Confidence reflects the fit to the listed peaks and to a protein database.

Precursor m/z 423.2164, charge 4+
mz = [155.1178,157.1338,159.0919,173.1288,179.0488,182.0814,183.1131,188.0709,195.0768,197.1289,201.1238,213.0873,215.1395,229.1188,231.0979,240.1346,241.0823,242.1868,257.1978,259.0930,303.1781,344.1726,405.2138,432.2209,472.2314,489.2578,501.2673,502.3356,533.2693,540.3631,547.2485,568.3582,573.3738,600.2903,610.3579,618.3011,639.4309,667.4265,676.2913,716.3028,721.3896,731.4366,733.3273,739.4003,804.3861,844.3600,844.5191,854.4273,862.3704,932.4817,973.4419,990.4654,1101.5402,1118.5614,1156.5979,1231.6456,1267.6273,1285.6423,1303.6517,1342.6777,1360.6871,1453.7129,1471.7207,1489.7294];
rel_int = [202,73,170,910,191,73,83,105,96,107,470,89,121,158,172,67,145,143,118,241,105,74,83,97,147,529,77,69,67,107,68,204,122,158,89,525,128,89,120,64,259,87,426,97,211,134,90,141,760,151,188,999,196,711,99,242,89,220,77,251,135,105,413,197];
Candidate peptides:
1. TVEEIKKEDEQRW, 99%
Monoisotopic mass: 1688.8370 Da
Intensity explained: 68%
Cleavages seen: 9 of 12
Protein match: Vitellogenin-6 (vit-6, P18948)
Location: 197-209
Organism: Caenorhabditis elegans
Neutral mass: 1688.836 Da
Fragment ions:
| m/z | ion |
|---|---|
| 159.0919 | W immonium |
| 173.1288 | a2+ |
| 183.1131 | b2-H2O+ |
| 201.1238 | b2+ |
| 229.1188 | int VE |
| 231.0979 | int EE-CO |
| 241.0823 | int EE-H2O |
| 242.1868 | int IK |
| 257.1978 | int KK |
| 259.0930 | int EE |
| 344.1726 | y2-NH3+ |
| 472.2314 | y3-NH3+ |
| 489.2578 | y3+ |
| 501.2673 | int KKED |
| 600.2903 | y4-H2O+ |
| 618.3011 | y4+ |
| 716.3028 | y5-NH3+ |
| 733.3273 | y5+ |
| 844.3600 | y6-H2O+ |
| 862.3704 | y6+ |
| 973.4419 | y7-NH3+ |
| 990.4654 | y7+ |
| 1101.5402 | y8-NH3+ |
| 1118.5614 | y8+ |
| 1231.6456 | y9+ |
| 1342.6777 | y10-H2O+ |
| 1360.6871 | y10+ |
| 1471.7207 | y11-H2O+ |
| 1489.7294 | y11+ |

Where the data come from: Source organism: Caenorhabditis elegans. Sample conditions: strain: syp-4::ha(ie29); gfp::cosa-1(meIs8); genotype: HA-tagged SYP-4, GFP-tagged COSA-1; material: meiotic nuclei from germline; time: young adult (48 hours after L1); medium: peptone-enriched nematode growth medium with E. coli OP50; treatment: bait: anti-HA antibody (SYP-4::HA); extract: anti-HA immunoprecipitation, in-gel digestion. The protein sample was treated with chymotrypsin for digestion.